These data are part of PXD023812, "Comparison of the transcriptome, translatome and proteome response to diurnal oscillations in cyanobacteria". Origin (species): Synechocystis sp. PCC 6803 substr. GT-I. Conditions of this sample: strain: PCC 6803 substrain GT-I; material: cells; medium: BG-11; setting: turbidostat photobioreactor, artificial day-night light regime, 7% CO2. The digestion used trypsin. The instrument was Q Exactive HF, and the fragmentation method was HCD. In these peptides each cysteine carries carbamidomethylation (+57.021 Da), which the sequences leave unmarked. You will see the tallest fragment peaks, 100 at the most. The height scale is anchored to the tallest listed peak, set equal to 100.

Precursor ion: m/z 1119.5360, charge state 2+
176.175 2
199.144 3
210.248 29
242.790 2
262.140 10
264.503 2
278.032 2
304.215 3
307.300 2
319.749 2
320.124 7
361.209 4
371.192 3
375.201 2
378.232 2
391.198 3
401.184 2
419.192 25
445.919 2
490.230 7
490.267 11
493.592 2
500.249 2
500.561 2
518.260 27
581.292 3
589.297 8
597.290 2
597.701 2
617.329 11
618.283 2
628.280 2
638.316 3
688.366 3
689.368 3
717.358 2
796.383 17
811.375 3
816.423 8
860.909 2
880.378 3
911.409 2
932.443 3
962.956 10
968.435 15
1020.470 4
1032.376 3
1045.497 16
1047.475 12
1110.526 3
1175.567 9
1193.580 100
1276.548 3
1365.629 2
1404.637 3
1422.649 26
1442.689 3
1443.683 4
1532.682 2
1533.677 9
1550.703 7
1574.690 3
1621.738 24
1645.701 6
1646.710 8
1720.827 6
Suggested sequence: VVDGFVAQGGDPKGDGTGGYVDK (confidence 0.99)
PTMs: none | Monoisotopic mass: 2237.0600 Da | Error: -1.2 ppm | Explained intensity: 76% | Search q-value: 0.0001 | Source protein: Probable peptidyl-prolyl cis-trans isomerase sll0227 (sll0227, P72704) | Position in protein: 110-132 | Species: Synechocystis sp. | Neutral mass: 2237.057 Da | Stretches of unproven order: G10-D11, P12-K13, G16-T17, G19-Y20, D22-K23
Interpreted peaks:
* 199.14 = b2
* 262.14 = y2
* 320.12 = int(DGF)
* 361.21 = y3
* 371.19 = b4
* 375.20 = int(GFVA)
* 419.19 = int(VDGF)
* 490.27 = a5
* 500.25 = b5-18
* 518.26 = b5
* 581.29 = y5
* 597.29 = y12^2
* 617.33 = b6
* 638.32 = y6
* 688.37 = b7
* 796.38 = y8
* 811.38 = y17^2
* 816.42 = b8
* 860.91 = y18^2
* 911.41 = y9
* 962.96 = y20^2
* 968.44 = y10
* 1020.47 = y21^2
* 1045.50 = b11
* 1110.53 = parent-18^2
* 1175.57 = y12-18
* 1193.58 = y12
* 1365.63 = y14
* 1404.64 = y15-18
* 1422.65 = y15
* 1442.69 = b15
* 1443.68 = b15 iso1
* 1533.68 = y16-17
* 1550.70 = y16
* 1621.74 = y17
* 1720.83 = y18